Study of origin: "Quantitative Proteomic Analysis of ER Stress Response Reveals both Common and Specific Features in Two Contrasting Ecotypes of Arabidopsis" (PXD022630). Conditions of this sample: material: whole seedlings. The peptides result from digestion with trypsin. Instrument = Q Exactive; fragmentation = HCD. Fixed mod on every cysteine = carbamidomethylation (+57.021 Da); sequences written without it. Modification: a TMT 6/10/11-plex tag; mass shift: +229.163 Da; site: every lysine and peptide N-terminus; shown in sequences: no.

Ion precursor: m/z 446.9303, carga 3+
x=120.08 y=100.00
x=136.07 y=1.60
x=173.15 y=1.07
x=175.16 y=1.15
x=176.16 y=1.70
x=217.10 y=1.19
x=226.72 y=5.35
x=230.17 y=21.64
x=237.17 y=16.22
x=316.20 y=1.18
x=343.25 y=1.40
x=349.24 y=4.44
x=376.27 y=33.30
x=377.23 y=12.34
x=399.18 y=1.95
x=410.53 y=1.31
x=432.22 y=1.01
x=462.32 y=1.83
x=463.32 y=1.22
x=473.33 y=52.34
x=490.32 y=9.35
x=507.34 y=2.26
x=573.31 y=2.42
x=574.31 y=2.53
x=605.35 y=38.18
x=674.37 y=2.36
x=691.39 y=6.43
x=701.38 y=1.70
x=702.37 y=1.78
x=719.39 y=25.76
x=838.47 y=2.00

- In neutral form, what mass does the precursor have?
  1337.769 Da, from (m/z − 1.00728) × 3.

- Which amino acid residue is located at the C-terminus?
  Lysine [K].

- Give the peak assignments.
  120.08 -> F immonium | 230.17 -> whole tag | 237.17 -> y2++ | 349.24 -> a1 | 376.27 -> y1 | 462.32 -> a2 | 473.33 -> y2 | 490.32 -> b2 | 605.35 -> b3 | 691.39 -> a4 | 701.38 -> b4-H2O | 702.37 -> b4-NH3 | 719.39 -> b4

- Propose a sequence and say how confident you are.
    FLDNFPK (secure, 99%)

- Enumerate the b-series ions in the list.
  b2, b3 and b4.

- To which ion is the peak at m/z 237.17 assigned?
  The identity of the m/z 237.17 peak is y2++: the last 2 residues (PK), charge 2+.